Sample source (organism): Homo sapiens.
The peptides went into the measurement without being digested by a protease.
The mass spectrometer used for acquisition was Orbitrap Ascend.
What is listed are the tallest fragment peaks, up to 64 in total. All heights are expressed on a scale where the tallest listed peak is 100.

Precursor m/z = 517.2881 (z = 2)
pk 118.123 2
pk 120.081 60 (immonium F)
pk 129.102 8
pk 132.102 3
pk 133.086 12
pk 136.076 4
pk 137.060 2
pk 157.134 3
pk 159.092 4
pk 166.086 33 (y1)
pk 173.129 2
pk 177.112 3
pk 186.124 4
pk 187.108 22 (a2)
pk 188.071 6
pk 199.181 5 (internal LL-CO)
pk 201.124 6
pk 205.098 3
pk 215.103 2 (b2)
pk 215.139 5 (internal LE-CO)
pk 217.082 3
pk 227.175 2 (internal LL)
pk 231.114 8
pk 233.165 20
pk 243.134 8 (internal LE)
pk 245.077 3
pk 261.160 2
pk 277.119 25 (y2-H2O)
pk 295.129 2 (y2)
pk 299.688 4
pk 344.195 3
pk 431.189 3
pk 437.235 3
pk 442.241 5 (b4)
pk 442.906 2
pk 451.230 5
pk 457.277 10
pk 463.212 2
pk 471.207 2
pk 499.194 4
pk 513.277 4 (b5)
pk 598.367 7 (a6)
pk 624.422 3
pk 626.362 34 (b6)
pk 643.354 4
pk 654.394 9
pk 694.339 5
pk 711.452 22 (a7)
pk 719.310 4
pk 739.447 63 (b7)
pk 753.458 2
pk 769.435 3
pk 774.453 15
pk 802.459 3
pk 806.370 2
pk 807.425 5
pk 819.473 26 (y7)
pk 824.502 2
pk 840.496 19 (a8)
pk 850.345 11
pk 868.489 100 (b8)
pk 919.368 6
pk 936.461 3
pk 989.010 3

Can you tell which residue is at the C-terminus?
Phenylalanine (F).

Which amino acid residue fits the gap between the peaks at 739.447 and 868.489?
The interval measures 129.042 and matches glutamate (E), residue mass 129.043.

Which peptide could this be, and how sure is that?
DVARALLEF
How sure: 99%

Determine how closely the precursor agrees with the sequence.
The theoretical value, m/z 517.2875, yields a relative error of +1.2 ppm.

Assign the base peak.
The ion at m/z 868.489 is b8, corresponding to the first 8 residues (DVARALLE), charge 1+.

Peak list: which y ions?
y1, y2 and y7.